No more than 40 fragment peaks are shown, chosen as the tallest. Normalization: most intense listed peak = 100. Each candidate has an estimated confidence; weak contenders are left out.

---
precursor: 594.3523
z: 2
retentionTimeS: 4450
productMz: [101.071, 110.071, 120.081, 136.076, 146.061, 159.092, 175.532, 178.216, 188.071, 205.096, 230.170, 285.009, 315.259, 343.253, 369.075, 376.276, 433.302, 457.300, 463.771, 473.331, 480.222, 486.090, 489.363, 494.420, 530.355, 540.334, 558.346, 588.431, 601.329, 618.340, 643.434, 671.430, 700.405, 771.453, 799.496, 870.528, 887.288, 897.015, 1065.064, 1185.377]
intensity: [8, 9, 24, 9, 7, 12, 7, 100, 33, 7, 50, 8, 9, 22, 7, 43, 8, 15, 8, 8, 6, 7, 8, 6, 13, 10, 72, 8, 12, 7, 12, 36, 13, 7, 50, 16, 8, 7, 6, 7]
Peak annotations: y1 +W 205.096, b1 +[TMT6plex]-I 343.253, b2 +N 457.300, b3 +T 558.346, b4 +L 671.430, b5 +Q 799.496, b6 +A 870.528, b3-H2O 540.334, a1 315.259, a3 530.355, a4 643.434, Imm-Q 101.071, Imm-W 159.092, intact tag 230.170
First choice: [TMT6plex]-INTLQAIW
How sure: 99%
Modifications: a TMT 6/10/11-plex tag on the N-terminus
Molecular formula: C53[13C]4H91N12[15N]O14
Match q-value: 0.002
Source protein: Heat shock protein 75 kDa, mitochondrial (Trap1, Q9CQN1)
Location: 294-301
Protein's organism: Mus musculus
Cleavage: one end was not made by the enzyme
Order taken from the database: none

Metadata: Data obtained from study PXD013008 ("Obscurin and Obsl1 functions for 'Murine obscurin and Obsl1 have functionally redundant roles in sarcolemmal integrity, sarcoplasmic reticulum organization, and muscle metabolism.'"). The biological material was derived from Mus musculus. Conditions of this sample: run type: fraction series; material: soleus muscle. Enzyme used for proteolysis: trypsin. MS instrument: LTQ Orbitrap Elite | fragmentation: HCD.